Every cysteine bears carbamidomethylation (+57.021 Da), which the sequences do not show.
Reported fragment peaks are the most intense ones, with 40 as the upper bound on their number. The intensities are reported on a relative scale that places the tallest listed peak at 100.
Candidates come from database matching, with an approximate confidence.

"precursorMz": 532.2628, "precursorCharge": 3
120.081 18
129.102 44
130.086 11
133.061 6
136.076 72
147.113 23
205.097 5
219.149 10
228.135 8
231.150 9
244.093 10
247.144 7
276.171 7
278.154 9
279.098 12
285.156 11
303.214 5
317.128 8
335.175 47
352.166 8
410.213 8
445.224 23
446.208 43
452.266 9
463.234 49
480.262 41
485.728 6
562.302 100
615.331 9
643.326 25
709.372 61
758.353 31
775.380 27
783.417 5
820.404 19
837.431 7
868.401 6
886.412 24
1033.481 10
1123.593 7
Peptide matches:
* KFGFYDQFVQGMK [99%]
Modified residues: none; Molecular formula: C76H107N17O19S; Monoisotopic mass: 1593.7650 Da; Precursor error: +1.0 ppm; Share of listed intensity explained: 91%; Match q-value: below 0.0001
Fragment assignments:
120.081 18 imm. F
129.102 44 y1-H2O
130.086 11 y1-NH3
133.061 6 ?
136.076 72 imm. Y
147.113 23 y1
205.097 5 int(FG)
219.149 10 int(FV-CO)
228.135 8 int(VQ)
231.150 9 ?
244.093 10 int(DQ)
247.144 7 int(FV)
276.171 7 b2
278.154 9 y2
279.098 12 int(YD)
285.156 11 int(VQG)
303.214 5 ?
317.128 8 int(QGM)
335.175 47 y3
352.166 8 int(FGF)
410.213 8 ?
445.224 23 y4-H2O
446.208 43 y4-NH3
452.266 9 a4
463.234 49 y4
480.262 41 b4
485.728 6 ?
562.302 100 y5
615.331 9 a5
643.326 25 b5
709.372 61 y6
758.353 31 b6
775.380 27 ?
783.417 5 ?
820.404 19 y7-NH3
837.431 7 y7
868.401 6 b7-H2O
886.412 24 b7
1033.481 10 b8
1123.593 7 ?

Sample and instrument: Species listed for the study: Sulfurospirillum multivorans and Sulfurospirillum cavolei NBRC 109482. Sample conditions: material: cells; extract: crude extract, short SDS gel cleanup. Cleavage enzyme: trypsin. Mass spectrometer: Orbitrap Fusion. Fragmentation method: HCD.